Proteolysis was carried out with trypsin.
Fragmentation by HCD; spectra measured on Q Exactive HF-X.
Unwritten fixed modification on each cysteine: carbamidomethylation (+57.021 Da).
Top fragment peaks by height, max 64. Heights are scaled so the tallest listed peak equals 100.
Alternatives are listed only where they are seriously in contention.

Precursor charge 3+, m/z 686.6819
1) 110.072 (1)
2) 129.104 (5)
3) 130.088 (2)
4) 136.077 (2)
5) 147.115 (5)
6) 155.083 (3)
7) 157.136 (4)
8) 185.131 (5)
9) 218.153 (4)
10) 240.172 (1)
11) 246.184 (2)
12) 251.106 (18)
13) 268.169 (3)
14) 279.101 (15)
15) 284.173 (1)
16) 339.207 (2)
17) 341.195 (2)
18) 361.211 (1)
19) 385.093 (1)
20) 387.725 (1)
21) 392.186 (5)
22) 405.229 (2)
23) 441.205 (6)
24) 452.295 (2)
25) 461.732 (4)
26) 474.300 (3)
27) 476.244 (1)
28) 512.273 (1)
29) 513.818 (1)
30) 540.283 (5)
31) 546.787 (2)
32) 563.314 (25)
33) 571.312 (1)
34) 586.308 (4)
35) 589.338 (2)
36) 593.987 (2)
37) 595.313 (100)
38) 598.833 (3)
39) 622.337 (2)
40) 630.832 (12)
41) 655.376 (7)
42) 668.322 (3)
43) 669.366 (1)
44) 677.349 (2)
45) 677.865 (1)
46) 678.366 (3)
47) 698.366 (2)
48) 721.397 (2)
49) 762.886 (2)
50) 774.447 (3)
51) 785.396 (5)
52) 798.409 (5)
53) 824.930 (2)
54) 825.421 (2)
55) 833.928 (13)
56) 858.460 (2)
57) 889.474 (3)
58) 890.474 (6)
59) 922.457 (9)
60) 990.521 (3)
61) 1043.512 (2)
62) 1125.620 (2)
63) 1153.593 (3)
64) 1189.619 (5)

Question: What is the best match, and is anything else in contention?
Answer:
1. DYIAAENKYTN[+0.9840]GKLEEAK (confident)

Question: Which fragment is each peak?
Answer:
y1	147.115
y2	218.153
y4	476.244
y7	774.447
y7^2	387.725
y8	889.474
y9	990.521
y10	1153.593
y12^2	698.366
y13^2	762.886
y14^2	798.409
y15^2	833.928
y16^2	890.474
y16^3	593.987
b2	279.101
b3	392.186
y1-H2O	129.104
y1-NH3	130.088
y5-H2O	571.312
y15-H2O^2	824.930
y15-NH3^2	825.421
a2	251.106
imm. Y	136.077